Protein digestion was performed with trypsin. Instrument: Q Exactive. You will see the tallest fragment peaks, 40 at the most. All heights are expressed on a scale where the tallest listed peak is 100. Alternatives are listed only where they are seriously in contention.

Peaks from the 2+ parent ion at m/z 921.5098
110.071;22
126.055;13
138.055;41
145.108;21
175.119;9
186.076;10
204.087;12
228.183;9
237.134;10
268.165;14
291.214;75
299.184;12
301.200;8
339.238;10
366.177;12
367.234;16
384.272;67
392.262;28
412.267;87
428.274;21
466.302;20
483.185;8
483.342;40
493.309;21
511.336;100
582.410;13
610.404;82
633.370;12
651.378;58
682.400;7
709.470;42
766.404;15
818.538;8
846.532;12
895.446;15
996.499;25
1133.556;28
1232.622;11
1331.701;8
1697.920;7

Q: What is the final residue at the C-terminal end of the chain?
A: Lysine (K).

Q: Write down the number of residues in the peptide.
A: The peptide is 15 residues long.

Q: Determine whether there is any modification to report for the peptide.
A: Yes, specifically an iTRAQ 4-plex tag on the N-terminus and an iTRAQ 4-plex tag on K15.

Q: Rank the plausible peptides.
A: [iTRAQ4plex]-PGLVVVHTEDGTTTK[iTRAQ4plex]
Probability correct: 99%

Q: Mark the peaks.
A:
291.214: y1
392.262: y2
493.309: y3
651.378: y5
766.404: y6
895.446: y7
996.499: y8
1133.556: y9
1232.622: y10
1331.701: y11
299.184: b2
412.267: b3
511.336: b4
610.404: b5
709.470: b6
846.532: b7
633.370: y5-H2O
384.272: a3
483.342: a4
582.410: a5
818.538: a7
237.134: internal VH
483.185: internal HTED
110.071: H immonium
145.108: cleaved tag

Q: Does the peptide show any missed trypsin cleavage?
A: None were missed.

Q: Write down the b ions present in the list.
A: b2, b3, b4, b5, b6 and b7.

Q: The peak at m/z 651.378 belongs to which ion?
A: The annotation at m/z 651.378 is y5, which stands for the last 5 residues (GTTTK), charge 1+.